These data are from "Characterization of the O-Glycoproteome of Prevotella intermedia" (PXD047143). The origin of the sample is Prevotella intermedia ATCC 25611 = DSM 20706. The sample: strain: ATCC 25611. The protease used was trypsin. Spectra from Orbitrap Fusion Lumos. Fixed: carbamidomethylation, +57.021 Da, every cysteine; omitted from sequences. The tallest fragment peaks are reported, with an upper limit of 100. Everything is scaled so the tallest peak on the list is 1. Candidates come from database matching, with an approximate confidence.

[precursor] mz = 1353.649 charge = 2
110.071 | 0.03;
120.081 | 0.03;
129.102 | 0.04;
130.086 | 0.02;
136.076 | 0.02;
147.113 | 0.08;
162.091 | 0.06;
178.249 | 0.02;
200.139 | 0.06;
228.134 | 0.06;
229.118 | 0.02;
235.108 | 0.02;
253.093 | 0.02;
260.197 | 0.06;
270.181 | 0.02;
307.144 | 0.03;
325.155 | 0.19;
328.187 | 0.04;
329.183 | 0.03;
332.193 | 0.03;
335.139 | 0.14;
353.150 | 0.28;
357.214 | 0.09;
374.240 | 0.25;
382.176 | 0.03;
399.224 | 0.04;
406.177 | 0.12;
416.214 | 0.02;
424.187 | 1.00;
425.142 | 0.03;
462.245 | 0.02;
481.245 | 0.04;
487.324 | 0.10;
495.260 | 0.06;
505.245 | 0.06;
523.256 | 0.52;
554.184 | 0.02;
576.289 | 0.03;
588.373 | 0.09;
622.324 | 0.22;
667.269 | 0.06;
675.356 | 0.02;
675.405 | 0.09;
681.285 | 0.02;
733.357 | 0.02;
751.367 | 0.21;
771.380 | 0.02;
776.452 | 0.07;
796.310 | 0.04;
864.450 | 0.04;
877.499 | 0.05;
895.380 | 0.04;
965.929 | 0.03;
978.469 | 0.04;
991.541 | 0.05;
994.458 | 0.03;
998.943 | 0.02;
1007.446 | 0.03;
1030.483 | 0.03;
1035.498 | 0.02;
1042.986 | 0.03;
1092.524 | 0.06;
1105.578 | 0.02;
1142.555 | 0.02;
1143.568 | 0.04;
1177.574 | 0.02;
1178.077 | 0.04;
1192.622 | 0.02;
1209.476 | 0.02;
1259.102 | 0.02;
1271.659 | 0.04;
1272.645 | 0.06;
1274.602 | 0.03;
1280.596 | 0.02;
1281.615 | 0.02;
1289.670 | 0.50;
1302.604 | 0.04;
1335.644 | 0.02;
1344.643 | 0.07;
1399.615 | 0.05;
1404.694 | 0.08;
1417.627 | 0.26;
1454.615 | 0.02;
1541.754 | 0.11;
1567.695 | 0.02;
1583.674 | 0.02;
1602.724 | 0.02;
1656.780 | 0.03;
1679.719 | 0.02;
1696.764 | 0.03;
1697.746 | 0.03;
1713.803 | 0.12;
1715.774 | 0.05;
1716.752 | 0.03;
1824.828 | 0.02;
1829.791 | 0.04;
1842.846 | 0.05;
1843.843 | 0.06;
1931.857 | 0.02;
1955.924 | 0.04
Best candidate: [Acetyl]-FYAVVELEGDHDPSNNTTSTINIK
Reliability: 0.90
Modified residues: acetylation on the N-terminus; Order taken from the database: none
Peak annotations: y1 (147.113); y2 (260.197); y3 (374.240); y4 (487.324); y5 (588.373); y6 (675.405); y7 (776.452); y8 (877.499); y9 (991.541); y10 (1105.578); y11 (1192.622); y12 (1289.670); y13 (1404.694); y14 (1541.754); y14^2 (771.380); y15 (1656.780); y16 (1713.803); y17 (1842.846); y18 (1955.924); y18^2 (978.469); y19^2 (1042.986); y20^2 (1092.524); y22^2 (1177.574); y23^2 (1259.102); b2 (353.150); b3 (424.187); b4 (523.256); b5 (622.324); b6 (751.367); b7 (864.450); b11 (1302.604); b12 (1417.627); b16 (1829.791); b17^2 (965.929); b23^2 (1280.596); y1-H2O (129.102); y1-NH3 (130.086); y3-NH3 (357.214); y12-H2O (1271.659); y12-NH3 (1272.645); y16-NH3 (1696.764); y17-H2O (1824.828); b2-H2O (335.139); b3-H2O (406.177); b4-H2O (505.245); b6-H2O (733.357); b12-H2O (1399.615); b15-H2O (1697.746); b18-H2O^2 (1007.446); a1 (162.091); a2 (325.155); a4 (495.260); a11 (1274.602); precursor-H2O^2 (1344.643); internal-IN-CO (200.139); internal-IN (228.134); internal-VE (229.118); internal-YA (235.108); internal-DH (253.093); internal-AVV (270.181); internal-VVE (328.187); internal-TIN (329.183); internal-AVVE (399.224); internal-STIN (416.214); internal-GDHD (425.142); immonium H (110.071); immonium F (120.081); immonium Y (136.076); y22^2+i (1178.077); y17+i (1843.843)